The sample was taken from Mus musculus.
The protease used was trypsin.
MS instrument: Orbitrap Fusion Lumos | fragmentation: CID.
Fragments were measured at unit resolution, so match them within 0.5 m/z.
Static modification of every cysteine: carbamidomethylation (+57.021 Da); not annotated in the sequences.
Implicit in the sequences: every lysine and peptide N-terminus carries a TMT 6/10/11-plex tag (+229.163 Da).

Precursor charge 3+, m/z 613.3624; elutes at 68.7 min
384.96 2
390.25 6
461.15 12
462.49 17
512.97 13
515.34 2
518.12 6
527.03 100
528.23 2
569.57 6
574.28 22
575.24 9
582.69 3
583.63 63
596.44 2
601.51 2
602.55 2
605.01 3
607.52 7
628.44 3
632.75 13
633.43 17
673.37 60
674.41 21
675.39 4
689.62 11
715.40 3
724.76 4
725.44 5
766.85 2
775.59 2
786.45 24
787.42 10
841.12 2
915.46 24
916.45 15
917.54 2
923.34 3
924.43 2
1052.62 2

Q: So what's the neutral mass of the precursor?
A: A neutral mass of 1837.065 Da follows from (m/z − 1.00728) × 3.

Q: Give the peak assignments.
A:
- 390.25: y4
- 461.15: y5
- 462.49: y9^2+
- 515.34: b3
- 527.03: y10^2+ or b8^2+
- 574.28: y6
- 575.24: y6 isotope
- 583.63: b9^2+
- 628.44: b4
- 632.75: b10^2+
- 673.37: y7
- 674.41: y7 isotope
- 689.62: b11^2+
- 715.40: b5
- 775.59: b13^2+
- 786.45: y8 or b6
- 915.46: b7
- 916.45: b7 isotope

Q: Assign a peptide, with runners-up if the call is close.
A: ATLLSAEHIVIATGGR
Confidence: high
Alternatives: none found

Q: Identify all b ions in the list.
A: b3, b4, b5, b7, b9, b10, b11 and b13.

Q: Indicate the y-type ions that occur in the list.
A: y4, y5, y6, y7 and y9.